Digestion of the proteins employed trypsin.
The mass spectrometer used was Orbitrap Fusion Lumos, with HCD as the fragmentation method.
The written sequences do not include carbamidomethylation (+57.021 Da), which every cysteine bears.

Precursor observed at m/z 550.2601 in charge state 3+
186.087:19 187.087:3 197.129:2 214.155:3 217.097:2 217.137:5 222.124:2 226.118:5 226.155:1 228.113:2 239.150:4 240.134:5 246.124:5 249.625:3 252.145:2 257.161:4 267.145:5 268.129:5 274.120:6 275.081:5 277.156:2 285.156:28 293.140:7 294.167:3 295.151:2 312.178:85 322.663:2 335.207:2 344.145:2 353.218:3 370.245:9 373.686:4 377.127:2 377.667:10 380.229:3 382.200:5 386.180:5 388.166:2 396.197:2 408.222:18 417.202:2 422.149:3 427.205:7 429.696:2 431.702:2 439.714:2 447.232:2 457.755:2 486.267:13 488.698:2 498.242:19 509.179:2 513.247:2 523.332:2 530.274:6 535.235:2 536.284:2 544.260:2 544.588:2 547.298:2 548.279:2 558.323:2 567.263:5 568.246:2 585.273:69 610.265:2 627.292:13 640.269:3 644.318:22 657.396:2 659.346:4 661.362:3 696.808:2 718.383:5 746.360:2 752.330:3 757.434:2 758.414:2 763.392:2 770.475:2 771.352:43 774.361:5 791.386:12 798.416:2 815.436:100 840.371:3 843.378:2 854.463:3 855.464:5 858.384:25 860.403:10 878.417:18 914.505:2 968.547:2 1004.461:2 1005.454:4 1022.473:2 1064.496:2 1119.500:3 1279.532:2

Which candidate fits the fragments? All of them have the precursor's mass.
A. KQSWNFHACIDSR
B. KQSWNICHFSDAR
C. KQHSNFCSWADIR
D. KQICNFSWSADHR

Option D.

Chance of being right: 0.99
Fragment matches:
ion	m/z
y2	312.18
y5	585.27
y6	771.35
y7	858.38
b5	644.32
y4	498.24
b7	878.42
b5-NH3	627.29
b6	791.39
y6-NH3++	377.67
b7-H2O	860.40
b3	370.25
y5++	293.14
y3	427.21
int IC	274.12
b4	530.27
int CN	275.08
b6-NH3	774.36
y6++	386.18
b2-NH3	240.13
y5-H2O	567.26
b2	257.16
y8	1005.45
b2-H2O	239.15
y7-H2O	840.37
y12-NH3++	752.33
y4++	249.63
y2-H2O	294.17
y9	1119.50
int CNF	422.15
y10++	640.27
b3-NH3	353.22
int ICN	388.17
b6++	396.20
prec-NH3+++	544.59
int ICNF	535.24
b7++	439.71
y2-NH3	295.15
b4-NH3	513.25
y7++	429.70
int CNFS	509.18
a6	763.39
b8	1064.50
y11++	696.81
y10	1279.53
prec-H2O+++	544.26
y5-NH3	568.25
b5++	322.66
Likely also present: NAVPGLTSNAR (2+, m/z 550.30): b2 186.09, b3 285.16, y4 447.23, y5 548.28, y6 661.36, y7 718.38, y8 815.44, y9 914.51